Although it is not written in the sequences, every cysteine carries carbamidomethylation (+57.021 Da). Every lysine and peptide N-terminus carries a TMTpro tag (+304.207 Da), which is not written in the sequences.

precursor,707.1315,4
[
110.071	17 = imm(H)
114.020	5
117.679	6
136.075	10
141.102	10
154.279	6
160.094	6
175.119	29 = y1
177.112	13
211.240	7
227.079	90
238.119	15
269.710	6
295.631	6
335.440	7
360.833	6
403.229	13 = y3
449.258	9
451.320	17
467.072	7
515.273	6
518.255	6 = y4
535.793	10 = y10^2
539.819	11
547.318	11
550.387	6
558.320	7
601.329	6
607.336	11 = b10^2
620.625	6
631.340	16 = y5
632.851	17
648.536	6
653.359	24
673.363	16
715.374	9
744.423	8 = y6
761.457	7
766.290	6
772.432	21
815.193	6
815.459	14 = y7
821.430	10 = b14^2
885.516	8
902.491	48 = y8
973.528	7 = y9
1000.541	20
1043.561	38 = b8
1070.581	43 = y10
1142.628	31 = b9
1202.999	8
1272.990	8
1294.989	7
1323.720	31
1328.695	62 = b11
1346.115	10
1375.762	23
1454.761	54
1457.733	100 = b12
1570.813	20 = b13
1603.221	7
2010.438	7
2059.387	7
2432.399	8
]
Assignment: GM(ox)GVIHGAVADELANPASAILDIDR, 90%
PTMs: oxidation on M2 | Precursor mass error: +9.0 ppm | Bond coverage: 16 of 24 | Neutral mass: 2824.497 Da | Order not shown by the fragments: G1-A8, I23-D24

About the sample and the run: The protease here was trypsin. Acquisition was done on Orbitrap Exploris 480. Note that fragments of known charge are reported as if singly charged.